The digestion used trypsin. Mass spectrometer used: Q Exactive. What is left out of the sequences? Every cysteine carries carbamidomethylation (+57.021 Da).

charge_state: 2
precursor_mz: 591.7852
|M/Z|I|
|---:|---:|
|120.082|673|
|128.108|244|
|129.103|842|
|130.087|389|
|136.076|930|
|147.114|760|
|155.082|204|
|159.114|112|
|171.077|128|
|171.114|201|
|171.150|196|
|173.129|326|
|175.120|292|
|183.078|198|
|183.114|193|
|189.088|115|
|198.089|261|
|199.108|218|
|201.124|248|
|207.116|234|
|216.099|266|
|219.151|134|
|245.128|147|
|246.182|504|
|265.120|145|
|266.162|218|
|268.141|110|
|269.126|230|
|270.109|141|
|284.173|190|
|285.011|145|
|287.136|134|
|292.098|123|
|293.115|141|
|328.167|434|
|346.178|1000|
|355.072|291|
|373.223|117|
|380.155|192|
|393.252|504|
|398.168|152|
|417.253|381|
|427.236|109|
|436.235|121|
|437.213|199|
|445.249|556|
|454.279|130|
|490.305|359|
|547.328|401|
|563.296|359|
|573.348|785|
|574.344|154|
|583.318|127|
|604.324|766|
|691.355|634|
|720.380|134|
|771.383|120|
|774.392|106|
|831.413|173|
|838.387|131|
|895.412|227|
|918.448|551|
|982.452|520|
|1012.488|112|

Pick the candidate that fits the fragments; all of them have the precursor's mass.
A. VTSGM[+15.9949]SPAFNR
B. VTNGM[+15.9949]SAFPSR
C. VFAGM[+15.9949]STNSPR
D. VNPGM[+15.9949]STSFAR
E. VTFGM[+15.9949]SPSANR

Choice A, VTSGM[+15.9949]SPAFNR. b and y ions matched to peaks: 9 for A, 3 for B, 1 for C, 1 for D and 3 for E.

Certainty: 0.99
What each peak is: 120.082 = immonium F, 173.129 = a2, 175.120 = y1, 183.114 = b2-H2O, 201.124 = b2, 292.098 = internal SGM[+15.9949], 346.178 = y6²⁺, 436.235 = y3, 604.324 = y5, 691.355 = y6, 774.392 = y7-CH4SO, 831.413 = y8-CH4SO, 838.387 = y7, 895.412 = y8, 918.448 = y9-CH4SO, 982.452 = y9